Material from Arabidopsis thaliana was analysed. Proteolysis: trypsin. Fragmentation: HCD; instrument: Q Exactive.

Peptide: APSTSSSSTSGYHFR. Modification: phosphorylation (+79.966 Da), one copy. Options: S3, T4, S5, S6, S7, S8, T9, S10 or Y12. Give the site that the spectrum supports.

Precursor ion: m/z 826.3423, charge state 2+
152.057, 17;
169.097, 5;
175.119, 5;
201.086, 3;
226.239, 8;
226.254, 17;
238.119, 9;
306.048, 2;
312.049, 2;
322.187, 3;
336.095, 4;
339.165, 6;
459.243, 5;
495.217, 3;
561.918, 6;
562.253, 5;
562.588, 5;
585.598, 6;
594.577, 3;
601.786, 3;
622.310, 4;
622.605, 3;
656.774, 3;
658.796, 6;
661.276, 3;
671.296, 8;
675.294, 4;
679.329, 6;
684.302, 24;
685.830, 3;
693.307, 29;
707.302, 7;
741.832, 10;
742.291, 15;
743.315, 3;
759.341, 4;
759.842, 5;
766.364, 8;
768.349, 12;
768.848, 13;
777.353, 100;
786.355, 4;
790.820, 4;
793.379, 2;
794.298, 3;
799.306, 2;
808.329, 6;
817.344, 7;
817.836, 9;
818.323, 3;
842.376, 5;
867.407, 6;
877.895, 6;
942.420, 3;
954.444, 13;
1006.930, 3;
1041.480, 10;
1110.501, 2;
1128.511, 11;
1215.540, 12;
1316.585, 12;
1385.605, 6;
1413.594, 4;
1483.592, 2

It is S3, and not T4, that fits b3 at 336.095, y12(2+) at 658.796 and y12 at 1316.585. When tested against y12(2+) at 658.796, y11 at 1215.540 and y12 at 1316.585, the placement at S3 holds and the placement at S5 does not. The assignment to S3 agrees with y10 at 1128.511, y11 at 1215.540 and y12 at 1316.585, while the assignment to S6 does not. The site is S3, that is, APS(+79.97)TSSSSTSGYHFR.

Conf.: 99%
Ions assigned: 777.353 = parent-98(2+), 693.307 = y13-98(2+), 742.291 = y13(2+), 954.444 = y8, 1215.540 = y11, 1316.585 = y12, 1128.511 = y10, 1041.480 = y9, 741.832 = y14-98(2+), 817.836 = parent-17(2+), 238.119 = b3-98, 766.364 = y6, 817.344 = parent-18(2+), 867.407 = y7, 1385.605 = y13-98, 658.796 = y12(2+), 339.165 = b4-98, 679.329 = y5, 175.119 = y1, 459.243 = y3, 169.097 = b2, 790.820 = y14(2+), 622.310 = y4, 336.095 = b3, 322.187 = y2, 1483.592 = y13, 1110.501 = y10-18